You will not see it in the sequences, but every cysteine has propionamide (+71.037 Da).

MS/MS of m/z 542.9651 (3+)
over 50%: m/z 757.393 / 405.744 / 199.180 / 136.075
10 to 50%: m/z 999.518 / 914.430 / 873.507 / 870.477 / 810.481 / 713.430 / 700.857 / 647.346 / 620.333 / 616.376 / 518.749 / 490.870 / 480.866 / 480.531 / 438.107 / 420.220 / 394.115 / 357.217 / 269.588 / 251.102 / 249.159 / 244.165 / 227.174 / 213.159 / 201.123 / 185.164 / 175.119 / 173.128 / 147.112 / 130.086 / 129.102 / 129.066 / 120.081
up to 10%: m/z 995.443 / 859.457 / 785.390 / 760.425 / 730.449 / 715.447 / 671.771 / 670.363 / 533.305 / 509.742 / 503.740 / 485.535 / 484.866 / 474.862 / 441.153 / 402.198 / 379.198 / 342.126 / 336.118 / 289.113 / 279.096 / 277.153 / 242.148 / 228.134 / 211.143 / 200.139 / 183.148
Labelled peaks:
175.12  y1+
420.22  y4+
533.31  y5+
620.33  y6+
757.39  y7+
379.20  y7++
999.52  y9+
700.86  y13++
227.17  b2+
199.18  a2+
289.11  int SSN
402.20  int ISSN
Best hit: LISSNLELHSLSTGR
Confidence: confident, 99%
Modifications: none
Chemical formula: C69H119N21O24
Mass error: -0.1 ppm
Protein: Proteasome subunit beta type-7 (PSMB7, Q99436)
Observed mass: 1625.873 Da

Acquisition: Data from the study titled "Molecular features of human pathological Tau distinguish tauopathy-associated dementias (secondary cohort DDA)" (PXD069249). The sample was taken from Homo sapiens. Proteins were subjected to digestion with trypsin. The instrument in this experiment was Q Exactive HF; ions were fragmented by HCD.